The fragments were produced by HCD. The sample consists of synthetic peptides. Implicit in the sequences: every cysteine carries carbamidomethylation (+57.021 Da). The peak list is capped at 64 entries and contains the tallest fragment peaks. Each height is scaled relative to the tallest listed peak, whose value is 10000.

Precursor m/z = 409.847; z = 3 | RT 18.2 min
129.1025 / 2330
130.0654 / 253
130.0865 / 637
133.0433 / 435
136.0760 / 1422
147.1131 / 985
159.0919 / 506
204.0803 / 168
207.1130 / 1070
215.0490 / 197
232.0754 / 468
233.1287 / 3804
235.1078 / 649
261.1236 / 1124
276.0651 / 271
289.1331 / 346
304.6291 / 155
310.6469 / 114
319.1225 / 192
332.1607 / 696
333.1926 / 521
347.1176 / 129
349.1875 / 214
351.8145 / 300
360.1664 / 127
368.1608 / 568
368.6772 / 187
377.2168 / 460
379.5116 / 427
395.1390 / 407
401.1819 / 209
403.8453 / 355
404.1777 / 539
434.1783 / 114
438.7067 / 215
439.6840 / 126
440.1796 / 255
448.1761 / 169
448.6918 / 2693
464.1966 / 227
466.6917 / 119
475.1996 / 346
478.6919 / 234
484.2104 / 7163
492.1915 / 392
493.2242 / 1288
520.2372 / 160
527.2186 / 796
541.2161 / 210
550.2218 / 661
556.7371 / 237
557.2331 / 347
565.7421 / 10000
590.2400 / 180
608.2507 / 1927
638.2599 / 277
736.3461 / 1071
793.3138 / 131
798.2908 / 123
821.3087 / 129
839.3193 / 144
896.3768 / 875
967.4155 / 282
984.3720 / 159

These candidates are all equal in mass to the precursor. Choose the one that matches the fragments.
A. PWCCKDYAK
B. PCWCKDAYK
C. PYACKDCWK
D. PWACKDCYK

Choose C, PYACKDCWK.

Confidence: 0.99
What each peak is:
* 147.1131 = y1
* 333.1926 = y2
* 493.2242 = y3
* 608.2507 = y4
* 304.6291 = y4++
* 736.3461 = y5
* 368.6772 = y5++
* 896.3768 = y6
* 448.6918 = y6++
* 967.4155 = y7
* 484.2104 = y7++
* 565.7421 = y8++
* 261.1236 = b2
* 332.1607 = b3
* 492.1915 = b4
* 310.6469 = b5++
* 368.1608 = b6++
* 448.1761 = b7++
* 541.2161 = b8++
* 129.1025 = y1-H2O
* 130.0865 = y1-NH3
* 590.2400 = y4-H2O
* 360.1664 = y5-NH3++
* 439.6840 = y6-H2O++
* 440.1796 = y6-NH3++
* 556.7371 = y8-H2O++
* 557.2331 = y8-NH3++
* 233.1287 = a2
* 464.1966 = a4
* 403.8453 = prec-H2O+++
* 204.0803 = internal AC-CO
* 207.1130 = internal YA-CO
* 232.0754 = internal AC
* 235.1078 = internal YA
* 276.0651 = internal DC
* 289.1331 = internal CK
* 319.1225 = internal CW-CO
* 347.1176 = internal CW
* 395.1390 = internal YAC
* 475.1996 = internal ACKD
* 133.0433 = immonium C(cam)
* 136.0760 = immonium Y
* 159.0919 = immonium W